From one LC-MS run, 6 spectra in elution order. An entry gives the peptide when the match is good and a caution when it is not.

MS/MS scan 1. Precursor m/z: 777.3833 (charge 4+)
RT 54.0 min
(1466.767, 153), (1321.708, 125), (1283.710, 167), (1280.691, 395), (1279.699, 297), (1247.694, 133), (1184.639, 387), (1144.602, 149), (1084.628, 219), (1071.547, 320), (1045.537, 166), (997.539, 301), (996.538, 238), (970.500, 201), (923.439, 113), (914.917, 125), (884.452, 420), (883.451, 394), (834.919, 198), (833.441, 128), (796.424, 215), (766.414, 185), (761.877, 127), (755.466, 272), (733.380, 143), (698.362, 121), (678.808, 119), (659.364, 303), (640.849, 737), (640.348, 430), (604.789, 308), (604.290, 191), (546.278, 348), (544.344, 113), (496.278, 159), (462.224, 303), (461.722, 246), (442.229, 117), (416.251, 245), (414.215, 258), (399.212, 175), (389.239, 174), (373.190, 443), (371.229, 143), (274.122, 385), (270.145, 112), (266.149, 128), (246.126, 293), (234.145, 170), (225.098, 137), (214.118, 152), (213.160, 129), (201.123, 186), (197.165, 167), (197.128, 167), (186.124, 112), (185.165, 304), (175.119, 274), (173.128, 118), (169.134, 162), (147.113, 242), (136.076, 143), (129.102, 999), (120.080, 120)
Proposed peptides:
1. KIAQNDHDLGDM(ox)STVADPSVISHLFSHR - very likely
Theoretical neutral mass: 3105.4938 Da
Error: +3.3 ppm
Annotation:
120.080,F immonium
175.119,y1
266.149,y6(3+)
399.212,y3
442.229,y7(2+)
461.722,b8(2+)
546.278,y4
604.290,b11(2+)
640.348,y11(2+)
659.364,y5
733.380,y13(2+)
796.424,y6
833.441,y15(2+)
883.451,y7
884.452,y7 M+1
996.538,y8
1279.699,y11
1280.691,y11 M+1

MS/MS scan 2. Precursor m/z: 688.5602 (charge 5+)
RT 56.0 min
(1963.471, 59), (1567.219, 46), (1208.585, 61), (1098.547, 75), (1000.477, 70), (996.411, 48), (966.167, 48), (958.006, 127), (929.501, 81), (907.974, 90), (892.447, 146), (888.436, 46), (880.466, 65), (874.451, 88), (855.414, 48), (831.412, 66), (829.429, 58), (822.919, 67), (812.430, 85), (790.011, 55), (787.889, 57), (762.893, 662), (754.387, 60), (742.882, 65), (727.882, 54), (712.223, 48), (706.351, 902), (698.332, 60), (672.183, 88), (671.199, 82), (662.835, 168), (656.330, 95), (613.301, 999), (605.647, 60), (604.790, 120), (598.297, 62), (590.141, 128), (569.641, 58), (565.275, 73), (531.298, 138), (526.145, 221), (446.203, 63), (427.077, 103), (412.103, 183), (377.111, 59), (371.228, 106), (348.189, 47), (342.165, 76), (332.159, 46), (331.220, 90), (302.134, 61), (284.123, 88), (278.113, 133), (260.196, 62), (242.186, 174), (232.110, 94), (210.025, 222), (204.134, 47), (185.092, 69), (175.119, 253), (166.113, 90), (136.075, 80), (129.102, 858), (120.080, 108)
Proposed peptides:
1. LKETAENSLKKPVTDC(cam)VISVPSFFTDAERR as its M+1 isotope - very likely
Theoretical neutral mass: 3436.7661 Da
Annotation:
120.080,F immonium
166.113,y2(2+)
175.119,y1
185.092,int. PS
242.186,b2
284.123,int. ETA-H2O
302.134,int. ETA
331.220,y2
332.159,int. PSF
371.228,b3
377.111,int. TDC(cam)
531.298,y4
604.790,y10-NH3(2+)
605.647,b16(3+)
613.301,y10(2+)
662.835,y11(2+)
706.351,y12(2+)
754.387,y13-NH3(2+)
762.893,y13(2+)
812.430,y14(2+)
855.414,b8-H2O
892.447,y15(2+)
907.974,b16(2+)
1000.477,y17(2+)
1098.547,y19(2+)

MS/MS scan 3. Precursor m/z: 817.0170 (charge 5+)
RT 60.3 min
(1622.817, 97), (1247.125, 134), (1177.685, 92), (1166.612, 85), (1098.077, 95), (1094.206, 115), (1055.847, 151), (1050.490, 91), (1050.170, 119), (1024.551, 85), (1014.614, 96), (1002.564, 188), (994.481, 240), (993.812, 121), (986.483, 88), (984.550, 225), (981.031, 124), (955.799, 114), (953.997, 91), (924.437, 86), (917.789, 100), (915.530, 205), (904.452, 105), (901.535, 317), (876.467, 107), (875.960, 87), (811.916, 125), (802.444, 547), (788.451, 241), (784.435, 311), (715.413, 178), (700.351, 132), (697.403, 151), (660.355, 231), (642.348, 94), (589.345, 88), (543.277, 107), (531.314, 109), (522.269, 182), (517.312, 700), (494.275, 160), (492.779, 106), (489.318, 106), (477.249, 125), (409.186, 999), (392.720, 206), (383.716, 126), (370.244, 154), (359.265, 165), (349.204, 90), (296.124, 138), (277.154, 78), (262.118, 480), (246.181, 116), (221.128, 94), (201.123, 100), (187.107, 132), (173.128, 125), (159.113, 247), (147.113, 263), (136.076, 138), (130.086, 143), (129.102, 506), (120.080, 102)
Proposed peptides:
1. KGIAFPTSISVNNC(cam)VC(cam)HFSPLKSDQDYILKEGDLVK as its M+1 isotope - likely
2. KGIAFPTSISVNN(deam)C(cam)VC(cam)HFSPLKSDQDYILKEGDLVK - long shot
3. KGIAFPTSISVN(deam)NC(cam)VC(cam)HFSPLKSDQDYILKEGDLVK - long shot
Annotation (top candidate):
120.080,F immonium
129.102,y1-H2O
130.086,y1-NH3
136.076,Y immonium
147.113,y1
159.113,int. SV-CO
173.128,int. SI-CO
187.107,int. SV
201.123,int. SI
246.181,y2
277.154,int. YI
349.204,b7-H2O(2+)
359.265,y3
370.244,b4
392.720,b8-H2O(2+)
489.318,a5
492.779,b10-H2O(2+)
517.312,b5
531.314,y5
589.345,y10(2+)
642.348,y6-H2O
660.355,y6
697.403,b7-H2O
715.413,b7
784.435,b8-H2O
788.451,y7
802.444,b8
811.916,y14(2+)
875.960,y15(2+)
876.467,y15(2+) M+1
901.535,y8
915.530,b9
917.789,y23(3+)
955.799,y24(3+)
981.031,y17(2+)
984.550,b10-H2O
993.812,y25(3+)
1002.564,b10
1014.614,y9
1024.551,y18(2+)
1055.847,y27(3+)
1098.077,y19(2+)
1166.612,y20(2+)
1177.685,y10
1622.817,y14

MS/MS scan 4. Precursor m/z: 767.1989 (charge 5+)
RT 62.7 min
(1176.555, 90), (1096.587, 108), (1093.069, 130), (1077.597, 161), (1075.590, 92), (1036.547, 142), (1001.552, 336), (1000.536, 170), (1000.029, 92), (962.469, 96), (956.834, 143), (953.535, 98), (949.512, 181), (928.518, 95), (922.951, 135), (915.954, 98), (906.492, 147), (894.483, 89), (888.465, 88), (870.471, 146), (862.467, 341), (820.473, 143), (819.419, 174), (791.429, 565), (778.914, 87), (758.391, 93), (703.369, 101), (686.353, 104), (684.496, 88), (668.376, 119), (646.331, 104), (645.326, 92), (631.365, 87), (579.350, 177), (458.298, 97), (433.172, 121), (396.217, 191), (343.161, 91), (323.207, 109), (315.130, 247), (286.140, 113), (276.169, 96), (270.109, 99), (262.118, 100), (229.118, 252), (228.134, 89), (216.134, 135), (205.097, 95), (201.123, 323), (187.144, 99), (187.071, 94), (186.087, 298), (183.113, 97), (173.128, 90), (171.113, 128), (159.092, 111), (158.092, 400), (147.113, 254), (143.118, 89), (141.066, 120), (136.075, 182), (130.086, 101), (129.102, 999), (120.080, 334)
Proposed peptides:
1. NAELKFNFGEEEFKFPPKDGFVALSKAPDGYIVK - very likely
Theoretical neutral mass: 3830.9560 Da
Error: +0.6 ppm
Annotation:
120.080,F immonium
129.102,y1-H2O
130.086,y1-NH3
136.075,Y immonium
147.113,y1
158.092,a2
186.087,b2
270.109,int. PDG
315.130,b3
323.207,int. PPK
396.217,y7(2+)
433.172,int. PDGY
579.350,y5
631.365,y12(2+)
645.326,int. PDGYIV
686.353,b6-NH3
703.369,b6
791.429,y7
862.467,y8
956.834,y26(3+)
1001.552,y19(2+)
1077.597,y10

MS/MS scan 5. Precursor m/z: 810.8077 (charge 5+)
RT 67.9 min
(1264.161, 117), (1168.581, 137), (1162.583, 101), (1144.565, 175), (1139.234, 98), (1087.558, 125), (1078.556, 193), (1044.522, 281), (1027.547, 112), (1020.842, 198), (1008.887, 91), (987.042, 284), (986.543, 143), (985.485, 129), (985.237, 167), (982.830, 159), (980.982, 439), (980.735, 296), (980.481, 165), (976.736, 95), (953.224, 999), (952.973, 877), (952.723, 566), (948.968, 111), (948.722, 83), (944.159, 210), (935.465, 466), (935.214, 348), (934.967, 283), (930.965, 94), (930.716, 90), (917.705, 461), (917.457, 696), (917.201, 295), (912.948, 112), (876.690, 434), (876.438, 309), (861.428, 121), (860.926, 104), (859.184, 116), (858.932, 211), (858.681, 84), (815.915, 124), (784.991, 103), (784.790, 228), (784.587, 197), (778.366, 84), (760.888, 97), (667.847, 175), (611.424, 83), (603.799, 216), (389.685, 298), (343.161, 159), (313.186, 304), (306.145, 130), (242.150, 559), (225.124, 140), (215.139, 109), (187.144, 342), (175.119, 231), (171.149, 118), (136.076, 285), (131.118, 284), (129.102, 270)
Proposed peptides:
1. LQAAYAGDKADDIQKRENEVLEAWKSLLDAC(cam)ESRR as its M+1 isotope - toss-up
2. LQAAYAGDKADDIQKREN(deam)EVLEAWKSLLDAC(cam)ESRR - long shot
3. LQAAYAGDKADDIQ(deam)KRENEVLEAWKSLLDAC(cam)ESRR - long shot
Annotation (top candidate):
136.076,Y immonium
175.119,y1
225.124,b2-NH3
242.150,b2
306.145,int. AAY
313.186,b3
343.161,int. NEV
389.685,y6(2+)
603.799,y10(2+)
667.847,y11(2+)
760.888,y12(2+)
778.366,y6
860.926,y14(2+)
861.428,y14(2+) M+1
944.159,y23(3+)
985.485,b18-H2O(2+)
1020.842,y25(3+)
1044.522,y26(3+)
1144.565,y29(3+)

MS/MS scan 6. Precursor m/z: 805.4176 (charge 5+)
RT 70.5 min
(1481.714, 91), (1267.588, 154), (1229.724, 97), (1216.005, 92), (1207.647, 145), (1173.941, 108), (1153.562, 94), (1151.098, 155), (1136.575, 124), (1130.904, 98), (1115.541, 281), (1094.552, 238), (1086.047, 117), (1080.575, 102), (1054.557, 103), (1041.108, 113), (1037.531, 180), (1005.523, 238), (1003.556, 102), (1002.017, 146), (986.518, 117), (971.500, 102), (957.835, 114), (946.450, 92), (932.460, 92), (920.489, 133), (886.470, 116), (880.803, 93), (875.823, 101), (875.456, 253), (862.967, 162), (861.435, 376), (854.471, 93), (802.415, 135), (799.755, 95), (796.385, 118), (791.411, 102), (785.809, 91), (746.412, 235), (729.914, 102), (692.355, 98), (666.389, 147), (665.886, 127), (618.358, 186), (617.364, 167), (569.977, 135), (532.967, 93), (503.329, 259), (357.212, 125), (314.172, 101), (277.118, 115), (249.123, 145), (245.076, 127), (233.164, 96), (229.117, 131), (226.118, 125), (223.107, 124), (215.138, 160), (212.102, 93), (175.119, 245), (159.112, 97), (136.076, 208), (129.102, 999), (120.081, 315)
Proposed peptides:
1. KVEFLEDFGSDVNKLLNAYDEHQTLLKEQDSLKR as its M+1 isotope - very likely
Theoretical neutral mass: 4021.0433 Da
Annotation:
120.081,F immonium
136.076,Y immonium
175.119,y1
215.138,int. TL
229.117,int. VE
245.076,int. ED
249.123,int. EF-CO
277.118,int. EF
357.212,b3
503.329,y4
617.364,b5
618.358,y5
665.886,y11(2+)
666.389,y11(2+) M+1
729.914,y12(2+)
746.412,b6
796.385,b14-NH3(2+)
861.435,b7
862.967,y14(2+)
875.456,y7
920.489,y15(2+)
986.518,y25(3+)
1002.017,y16(2+)
1003.556,y8
1005.523,y26(3+)
1037.531,y17(2+)
1054.557,y27(3+)
1086.047,y18-NH3(2+)
1094.552,y18(2+)
1151.098,y19(2+)
1207.647,y20(2+)
1229.724,y10
1267.588,b11

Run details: Sample: Homo sapiens. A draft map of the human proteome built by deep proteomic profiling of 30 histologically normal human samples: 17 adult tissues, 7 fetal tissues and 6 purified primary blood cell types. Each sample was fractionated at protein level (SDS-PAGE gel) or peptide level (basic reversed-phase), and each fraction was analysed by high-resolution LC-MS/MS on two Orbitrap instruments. Conditions of this sample: clinical group: histologically normal; time: fetal; material: ovary; extract: basic reversed-phase peptide fractionation; method: basic reversed-phase fractionation, LTQ Orbitrap Elite; fraction: 01. Protein digestion was performed with trypsin. For these spectra the fragmentation method was HCD.